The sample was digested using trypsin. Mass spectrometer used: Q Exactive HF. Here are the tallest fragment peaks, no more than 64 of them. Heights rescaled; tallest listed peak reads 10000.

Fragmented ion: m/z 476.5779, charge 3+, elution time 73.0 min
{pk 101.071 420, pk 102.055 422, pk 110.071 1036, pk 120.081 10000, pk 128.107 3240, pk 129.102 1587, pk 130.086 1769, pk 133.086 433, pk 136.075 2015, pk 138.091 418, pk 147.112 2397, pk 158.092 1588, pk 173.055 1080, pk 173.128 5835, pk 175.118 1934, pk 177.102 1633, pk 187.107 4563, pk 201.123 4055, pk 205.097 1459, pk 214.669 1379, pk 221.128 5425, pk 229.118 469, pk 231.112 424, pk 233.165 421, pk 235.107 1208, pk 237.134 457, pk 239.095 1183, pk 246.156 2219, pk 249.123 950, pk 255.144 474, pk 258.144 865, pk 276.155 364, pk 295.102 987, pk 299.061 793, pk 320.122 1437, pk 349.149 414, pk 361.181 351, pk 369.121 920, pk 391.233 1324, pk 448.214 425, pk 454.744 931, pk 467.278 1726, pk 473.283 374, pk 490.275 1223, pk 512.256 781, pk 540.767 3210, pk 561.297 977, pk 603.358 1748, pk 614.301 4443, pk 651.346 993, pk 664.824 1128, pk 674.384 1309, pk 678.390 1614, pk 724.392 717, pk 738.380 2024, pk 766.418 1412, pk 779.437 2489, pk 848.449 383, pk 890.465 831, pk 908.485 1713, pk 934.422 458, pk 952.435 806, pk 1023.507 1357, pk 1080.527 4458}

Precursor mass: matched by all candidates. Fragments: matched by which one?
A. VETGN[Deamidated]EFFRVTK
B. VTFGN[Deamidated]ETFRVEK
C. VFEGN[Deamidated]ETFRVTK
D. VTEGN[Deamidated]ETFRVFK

Choice B, VTFGN[Deamidated]ETFRVEK. Ion matches (b and y): 3 for A, 13 for B, 2 for C and 4 for D.

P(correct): 99%
Peaks accounted for: y1 at 147.112, y2 at 276.155, y5 at 678.390, y6 at 779.437, y7 at 908.485, y7++ at 454.744, y8 at 1023.507, y8++ at 512.256, y9 at 1080.527, y9++ at 540.767, y10++ at 614.301, y11++ at 664.824, b2 at 201.123, y1-H2O at 129.102, y1-NH3 at 130.086, y2-H2O at 258.144, y7-H2O at 890.465, a2 at 173.128, GN[Deamidated] internal at 173.055, FG-CO internal at 177.102, FG internal at 205.097, TF-CO internal at 221.128, VE internal at 229.118, TF-H2O internal at 231.112, TF internal at 249.123, FGN[Deamidated] internal at 320.122, immonium E at 102.055, immonium F at 120.081